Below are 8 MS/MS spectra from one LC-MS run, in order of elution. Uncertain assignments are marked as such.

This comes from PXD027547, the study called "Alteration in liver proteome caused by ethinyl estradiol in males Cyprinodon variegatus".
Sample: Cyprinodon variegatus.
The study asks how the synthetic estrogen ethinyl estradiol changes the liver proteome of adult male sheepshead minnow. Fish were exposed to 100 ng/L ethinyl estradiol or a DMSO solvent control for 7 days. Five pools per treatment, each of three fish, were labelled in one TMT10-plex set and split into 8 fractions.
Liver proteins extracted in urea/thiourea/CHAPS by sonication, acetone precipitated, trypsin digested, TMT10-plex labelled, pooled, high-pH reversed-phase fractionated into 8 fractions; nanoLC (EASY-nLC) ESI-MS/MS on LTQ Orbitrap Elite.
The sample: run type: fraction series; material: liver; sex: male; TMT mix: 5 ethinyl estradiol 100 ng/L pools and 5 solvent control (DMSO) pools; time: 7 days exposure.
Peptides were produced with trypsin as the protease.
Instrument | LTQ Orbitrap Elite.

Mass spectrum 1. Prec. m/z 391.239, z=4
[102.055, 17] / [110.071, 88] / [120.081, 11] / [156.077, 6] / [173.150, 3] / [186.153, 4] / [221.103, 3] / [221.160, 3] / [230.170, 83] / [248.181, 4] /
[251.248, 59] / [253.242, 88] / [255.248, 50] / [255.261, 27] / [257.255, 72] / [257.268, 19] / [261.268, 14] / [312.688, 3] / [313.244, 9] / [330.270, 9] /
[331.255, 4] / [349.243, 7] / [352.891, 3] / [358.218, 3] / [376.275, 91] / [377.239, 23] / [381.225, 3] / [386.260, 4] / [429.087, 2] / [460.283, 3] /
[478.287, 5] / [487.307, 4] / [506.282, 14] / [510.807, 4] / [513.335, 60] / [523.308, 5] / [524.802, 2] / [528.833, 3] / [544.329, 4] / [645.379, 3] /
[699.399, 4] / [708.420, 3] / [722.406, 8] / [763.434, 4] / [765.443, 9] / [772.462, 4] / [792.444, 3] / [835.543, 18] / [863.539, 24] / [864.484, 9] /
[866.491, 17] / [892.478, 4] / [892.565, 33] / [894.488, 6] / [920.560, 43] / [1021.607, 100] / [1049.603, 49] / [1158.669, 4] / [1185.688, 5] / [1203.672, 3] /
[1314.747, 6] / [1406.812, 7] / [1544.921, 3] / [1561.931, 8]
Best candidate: (+229.16)-FEK(+229.16)GEHK(+229.16)
Estimated confidence: 99%
Monoisotopic mass: 1560.9233 Da
Intensity explained: 58%
Observed mass: 1560.927 Da
Stretches of unproven order: none
Peak identities:
ion	m/z
imm(E)	102.055
imm(H)	110.071
imm(F)	120.081
cleaved tag	230.170
y(3)-H2O++	312.688
a(1)	349.243
y(5)+++	352.891
y(1)	376.275
b(1)	377.239
a(2)	478.287
b(2)	506.282
y(2)	513.335
y(5)++	528.833
internal EK(+229.16)G	544.329
y(4)	699.399
a(3)	835.543
b(3)	863.539
a(4)	892.565
b(4)	920.560
a(5)	1021.607
b(5)	1049.603
parent	1561.931

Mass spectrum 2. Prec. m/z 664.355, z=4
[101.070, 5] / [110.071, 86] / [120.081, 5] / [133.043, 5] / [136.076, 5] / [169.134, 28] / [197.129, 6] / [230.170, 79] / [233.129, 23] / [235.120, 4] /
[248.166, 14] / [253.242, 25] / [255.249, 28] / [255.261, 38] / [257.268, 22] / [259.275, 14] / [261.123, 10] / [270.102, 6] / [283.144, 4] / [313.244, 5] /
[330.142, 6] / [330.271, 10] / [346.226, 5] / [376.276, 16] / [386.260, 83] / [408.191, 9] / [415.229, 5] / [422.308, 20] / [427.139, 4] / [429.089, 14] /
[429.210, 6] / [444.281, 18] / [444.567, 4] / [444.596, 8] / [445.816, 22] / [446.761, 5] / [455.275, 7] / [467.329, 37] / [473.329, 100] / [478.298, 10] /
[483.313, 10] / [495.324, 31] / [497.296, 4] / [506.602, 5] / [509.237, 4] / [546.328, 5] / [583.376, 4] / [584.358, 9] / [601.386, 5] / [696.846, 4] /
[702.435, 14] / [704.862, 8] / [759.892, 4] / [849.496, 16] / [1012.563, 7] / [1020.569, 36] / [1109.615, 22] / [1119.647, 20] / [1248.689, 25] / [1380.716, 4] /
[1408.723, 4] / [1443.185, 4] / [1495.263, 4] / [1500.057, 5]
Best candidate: HK(+229.16)PVSNQVEC(+57.02)HPYFTQPK(+229.16)
Estimated confidence: 99%
Monoisotopic mass: 2653.3841 Da
Intensity explained: 64%
Observed mass: 2653.391 Da
Stretches of unproven order: H1-K2, P3-V4, S5-N6
Peak identities:
ion	m/z
imm(Q)	101.070
imm(H)	110.071
imm(F)	120.081
imm(C(cam))	133.043
imm(Y)	136.076
internal PV-CO	169.134
internal PV	197.129
cleaved tag	230.170
internal PY-CO	233.129
internal HP	235.120
b(2)++	248.166
internal PY	261.123
internal SNQ	330.142
b(4)++	346.226
y(1)	376.276
internal PYF	408.191
internal EC(+57.02)H	427.139
internal VSNQ	429.210
b(6)++	446.761
a(2)	467.329
y(2)	473.329
b(2)-NH3	478.298
b(2)	495.324
internal PYFT	509.237
y(3)-H2O	583.376
y(3)-NH3	584.358
y(3)	601.386
y(4)	702.435
b(10)++	704.862
y(5)	849.496
y(6)	1012.563
b(7)	1020.569
y(7)	1109.615
b(8)	1119.647
b(9)	1248.689
a(10)	1380.716
b(10)	1408.723

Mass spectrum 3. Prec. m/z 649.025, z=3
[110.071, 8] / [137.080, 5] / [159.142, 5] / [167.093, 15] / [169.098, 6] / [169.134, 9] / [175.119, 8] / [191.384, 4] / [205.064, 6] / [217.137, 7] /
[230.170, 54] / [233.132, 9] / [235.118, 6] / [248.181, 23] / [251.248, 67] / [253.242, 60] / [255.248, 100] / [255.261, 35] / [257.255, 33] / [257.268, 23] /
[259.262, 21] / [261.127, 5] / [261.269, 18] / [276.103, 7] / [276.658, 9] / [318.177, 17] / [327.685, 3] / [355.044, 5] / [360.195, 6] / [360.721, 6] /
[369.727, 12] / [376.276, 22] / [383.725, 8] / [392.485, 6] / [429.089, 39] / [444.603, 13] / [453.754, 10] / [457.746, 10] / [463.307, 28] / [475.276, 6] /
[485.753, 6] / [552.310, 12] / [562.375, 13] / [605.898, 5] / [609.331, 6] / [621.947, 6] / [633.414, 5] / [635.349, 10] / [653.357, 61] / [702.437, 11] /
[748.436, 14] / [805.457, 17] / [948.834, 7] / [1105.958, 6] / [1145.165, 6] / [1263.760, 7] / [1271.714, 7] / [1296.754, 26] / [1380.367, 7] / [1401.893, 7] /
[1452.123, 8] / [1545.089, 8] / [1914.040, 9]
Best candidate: (+229.16)-H(+57.02)GATIM(+15.99)GAVGDAVSK(+229.16)
Estimated confidence: 70%
Observed mass: 1944.053 Da
Peak identities:
ion	m/z
imm(H)	110.071
cleaved tag	230.170
internal M(+15.99)GA	276.103
b(3)++	276.658
b(4)-H2O++	318.177
y(1)	376.276
b(5)++	383.725
y(2)	463.307
b(7)++	485.753
b(3)	552.310
y(3)	562.375
y(4)	633.414
b(4)-H2O	635.349
b(4)	653.357
y(5)	748.436
y(6)	805.457

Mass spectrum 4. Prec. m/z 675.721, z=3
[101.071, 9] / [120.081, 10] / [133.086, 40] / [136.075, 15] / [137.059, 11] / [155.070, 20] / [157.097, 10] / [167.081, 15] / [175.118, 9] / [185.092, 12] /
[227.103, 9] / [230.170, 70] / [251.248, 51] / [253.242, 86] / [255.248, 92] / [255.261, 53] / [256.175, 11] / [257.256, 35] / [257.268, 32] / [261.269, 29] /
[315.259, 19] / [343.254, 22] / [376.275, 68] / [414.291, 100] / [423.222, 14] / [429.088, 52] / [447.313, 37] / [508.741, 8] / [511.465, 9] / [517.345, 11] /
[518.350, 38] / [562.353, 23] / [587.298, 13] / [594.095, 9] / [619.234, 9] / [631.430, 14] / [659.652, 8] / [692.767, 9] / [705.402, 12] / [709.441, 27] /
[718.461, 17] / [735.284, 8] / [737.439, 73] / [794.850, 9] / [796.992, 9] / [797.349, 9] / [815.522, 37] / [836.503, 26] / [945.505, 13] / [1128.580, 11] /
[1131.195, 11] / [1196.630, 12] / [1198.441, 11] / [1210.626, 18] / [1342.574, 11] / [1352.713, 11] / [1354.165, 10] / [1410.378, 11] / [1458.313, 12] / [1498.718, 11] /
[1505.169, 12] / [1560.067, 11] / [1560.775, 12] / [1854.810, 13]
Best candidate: (+229.16)-LAPPEVQMDPSLAAK(+229.16)
Estimated confidence: 99%
Monoisotopic mass: 2024.1382 Da
Intensity explained: 39%
Observed mass: 2024.141 Da
Stretches of unproven order: P3-E5, Q7-D9
Peak identities:
ion	m/z
imm(Q)	101.071
cleaved tag	230.170
a(1)	315.259
b(1)	343.254
y(1)	376.275
b(2)	414.291
internal PPEV	423.222
y(2)	447.313
y(3)	518.350
y(4)	631.430
a(5)	709.441
y(5)	718.461
b(5)	737.439
y(6)	815.522
b(6)	836.503
b(9)	1210.626

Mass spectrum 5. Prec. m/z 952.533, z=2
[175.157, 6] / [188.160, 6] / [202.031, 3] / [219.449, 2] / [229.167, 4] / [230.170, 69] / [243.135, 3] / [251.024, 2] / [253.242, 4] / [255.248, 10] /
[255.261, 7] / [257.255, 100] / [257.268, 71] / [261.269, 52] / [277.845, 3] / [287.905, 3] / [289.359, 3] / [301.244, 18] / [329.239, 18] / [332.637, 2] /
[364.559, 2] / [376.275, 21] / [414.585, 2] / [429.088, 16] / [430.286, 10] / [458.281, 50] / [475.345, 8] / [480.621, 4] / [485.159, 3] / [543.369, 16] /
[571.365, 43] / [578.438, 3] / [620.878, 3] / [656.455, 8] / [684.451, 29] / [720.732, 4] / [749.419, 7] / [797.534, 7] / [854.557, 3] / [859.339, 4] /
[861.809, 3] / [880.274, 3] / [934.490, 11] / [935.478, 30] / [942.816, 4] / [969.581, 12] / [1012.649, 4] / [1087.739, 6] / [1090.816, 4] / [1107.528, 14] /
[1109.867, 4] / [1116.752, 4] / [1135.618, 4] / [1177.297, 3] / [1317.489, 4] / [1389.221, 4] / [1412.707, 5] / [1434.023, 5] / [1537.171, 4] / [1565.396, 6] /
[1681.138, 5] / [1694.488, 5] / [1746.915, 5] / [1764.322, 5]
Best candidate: (+229.16)-VELLLGN(+0.98)GEC(+57.02)NVK(+229.16)
Estimated confidence: 90%
Monoisotopic mass: 1903.0490 Da
Intensity explained: 46%
Observed mass: 1903.051 Da
Stretches of unproven order: G8-E9, C10-N11
Peak identities:
ion	m/z
cleaved tag	230.170
a(1)	301.244
b(1)	329.239
y(1)	376.275
a(2)	430.286
b(2)	458.281
y(2)	475.345
a(3)	543.369
b(3)	571.365
a(4)	656.455
b(4)	684.451
y(4)	749.419
b(5)	797.534
b(6)	854.557
y(6)	935.478
b(7)	969.581
y(8)	1107.528

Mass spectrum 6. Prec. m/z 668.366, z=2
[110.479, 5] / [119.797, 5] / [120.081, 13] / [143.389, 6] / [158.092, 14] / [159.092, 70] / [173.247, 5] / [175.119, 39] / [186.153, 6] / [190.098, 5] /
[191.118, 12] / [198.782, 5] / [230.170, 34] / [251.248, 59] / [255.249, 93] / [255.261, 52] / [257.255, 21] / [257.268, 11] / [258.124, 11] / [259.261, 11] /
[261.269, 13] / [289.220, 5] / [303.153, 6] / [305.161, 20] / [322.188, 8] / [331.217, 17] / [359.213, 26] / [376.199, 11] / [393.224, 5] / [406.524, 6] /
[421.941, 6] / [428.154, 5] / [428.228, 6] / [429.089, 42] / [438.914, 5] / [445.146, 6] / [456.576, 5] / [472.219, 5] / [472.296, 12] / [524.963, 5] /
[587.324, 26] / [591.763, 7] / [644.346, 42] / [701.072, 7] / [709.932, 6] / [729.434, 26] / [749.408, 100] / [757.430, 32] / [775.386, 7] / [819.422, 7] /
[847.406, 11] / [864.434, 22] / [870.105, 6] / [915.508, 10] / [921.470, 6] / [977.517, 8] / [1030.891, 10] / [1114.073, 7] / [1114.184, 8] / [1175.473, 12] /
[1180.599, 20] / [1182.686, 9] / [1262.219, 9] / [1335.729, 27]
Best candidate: (+229.16)-ELN(+0.98)GLWAFR
Estimated confidence: 99%
Monoisotopic mass: 1334.7186 Da
Intensity explained: 52%
Observed mass: 1334.717 Da
Stretches of unproven order: none
Peak identities:
ion	m/z
imm(F)	120.081
y(1)-NH3	158.092
imm(W)	159.092
y(1)	175.119
cleaved tag	230.170
internal WA	258.124
y(2)-NH3	305.161
y(2)	322.188
a(1)	331.217
b(1)	359.213
y(3)-NH3	376.199
y(3)	393.224
internal GLWA	428.228
internal N(+0.98)GLW	472.219
b(2)	472.296
b(3)	587.324
b(4)	644.346
a(5)	729.434
y(6)	749.408
b(5)	757.430
y(7)-NH3	847.406
y(7)	864.434
y(8)	977.517
parent	1335.729

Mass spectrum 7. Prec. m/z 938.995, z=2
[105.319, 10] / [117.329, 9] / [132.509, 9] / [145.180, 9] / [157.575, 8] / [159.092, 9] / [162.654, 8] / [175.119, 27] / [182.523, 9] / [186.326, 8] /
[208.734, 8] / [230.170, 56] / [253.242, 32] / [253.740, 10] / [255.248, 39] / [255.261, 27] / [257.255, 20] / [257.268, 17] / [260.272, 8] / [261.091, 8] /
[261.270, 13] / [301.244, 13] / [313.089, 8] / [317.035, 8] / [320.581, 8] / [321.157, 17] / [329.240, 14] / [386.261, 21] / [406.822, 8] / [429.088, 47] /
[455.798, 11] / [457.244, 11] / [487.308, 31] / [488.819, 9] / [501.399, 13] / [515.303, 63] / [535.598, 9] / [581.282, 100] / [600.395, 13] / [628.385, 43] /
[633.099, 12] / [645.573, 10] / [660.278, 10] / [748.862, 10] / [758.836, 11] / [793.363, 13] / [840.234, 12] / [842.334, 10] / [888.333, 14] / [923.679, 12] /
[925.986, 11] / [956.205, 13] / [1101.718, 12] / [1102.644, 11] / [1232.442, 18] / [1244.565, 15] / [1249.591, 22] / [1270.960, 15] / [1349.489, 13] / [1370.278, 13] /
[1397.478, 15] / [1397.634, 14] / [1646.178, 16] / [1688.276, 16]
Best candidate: (+229.16)-VGELPPVYPN(+0.98)GWYR
Estimated confidence: 45%
Observed mass: 1875.975 Da
Peak identities:
ion	m/z
imm(W)	159.092
y(1)	175.119
cleaved tag	230.170
a(1)	301.244
y(2)-NH3	321.157
b(1)	329.240
b(2)	386.261
internal PPVY	457.244
a(3)	487.308
b(3)	515.303
y(4)	581.282
a(4)	600.395
b(4)	628.385
y(6)	793.363
y(10)	1249.591

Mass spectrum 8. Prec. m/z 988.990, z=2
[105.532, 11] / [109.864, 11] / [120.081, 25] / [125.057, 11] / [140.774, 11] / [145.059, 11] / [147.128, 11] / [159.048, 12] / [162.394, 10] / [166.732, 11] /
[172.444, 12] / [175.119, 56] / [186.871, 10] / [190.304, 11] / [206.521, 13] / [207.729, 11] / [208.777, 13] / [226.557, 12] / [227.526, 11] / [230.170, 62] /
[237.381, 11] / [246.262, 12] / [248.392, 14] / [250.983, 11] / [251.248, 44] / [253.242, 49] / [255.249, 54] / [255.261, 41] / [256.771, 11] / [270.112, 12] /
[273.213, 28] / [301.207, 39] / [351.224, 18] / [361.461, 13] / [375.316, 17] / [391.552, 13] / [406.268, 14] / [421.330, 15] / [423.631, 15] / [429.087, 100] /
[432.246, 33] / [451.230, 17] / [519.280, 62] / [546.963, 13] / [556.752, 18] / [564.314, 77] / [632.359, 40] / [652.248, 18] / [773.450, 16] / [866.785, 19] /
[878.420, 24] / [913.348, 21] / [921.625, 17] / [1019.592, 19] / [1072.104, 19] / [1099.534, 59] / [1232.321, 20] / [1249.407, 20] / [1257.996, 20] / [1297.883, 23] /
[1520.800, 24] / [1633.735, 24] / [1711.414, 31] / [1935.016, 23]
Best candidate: (+229.16)-AMSIMN(+0.98)SFVSDIFER
Estimated confidence: 90%
Monoisotopic mass: 1975.9586 Da
Intensity explained: 34%
Observed mass: 1975.965 Da
Stretches of unproven order: M5-N6, S7-D11, F13-E14
Peak identities:
ion	m/z
imm(F)	120.081
y(1)	175.119
cleaved tag	230.170
a(1)	273.213
b(1)	301.207
b(2)	432.246
y(3)	451.230
b(3)	519.280
y(4)	564.314
b(4)	632.359
b(6)	878.420
y(9)	1099.534